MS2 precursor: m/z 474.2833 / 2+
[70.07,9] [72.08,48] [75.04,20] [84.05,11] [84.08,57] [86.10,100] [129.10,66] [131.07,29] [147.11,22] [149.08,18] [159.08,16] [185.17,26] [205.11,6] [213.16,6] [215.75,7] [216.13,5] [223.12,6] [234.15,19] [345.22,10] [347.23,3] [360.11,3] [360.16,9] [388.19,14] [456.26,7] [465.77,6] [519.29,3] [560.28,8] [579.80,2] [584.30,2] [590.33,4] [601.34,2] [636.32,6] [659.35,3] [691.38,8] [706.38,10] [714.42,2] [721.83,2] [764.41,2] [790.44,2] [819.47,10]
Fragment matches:
K-NH3 immonium: 84.08
L/I immonium: 86.10
y1-H2O: 129.10
y1: 147.11
y2-H2O: 216.13
y2: 234.15
y3: 347.23
int. LMD: 360.16
precursor-NH3^2+: 465.77
b5: 601.34
y6: 706.38
b6: 714.42
y7: 819.47
Rank 1: KLMDLISK
Assignment confidence: 99%
Modified residues: none
Molecular formula: C42H78N10O12S
Theoretical neutral mass: 946.5521 Da
Matched intensity: 53%
Backbone bonds with an ion: 5 of 7
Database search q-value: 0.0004
Source protein: Endoplasmin, putative (PF3D7_1222300, Q8I0V4)
Position in protein: 259-266
Species: Plasmodium falciparum
Neutral mass: 946.552 Da
Residues the ladder does not order: M3-L5

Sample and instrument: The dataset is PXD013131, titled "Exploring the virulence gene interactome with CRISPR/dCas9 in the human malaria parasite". Sample: Plasmodium falciparum 3D7. Conditions of this sample: strain: 3D7. Peptides were produced with trypsin as the protease. Run on Q Exactive HF-X, fragmented with HCD.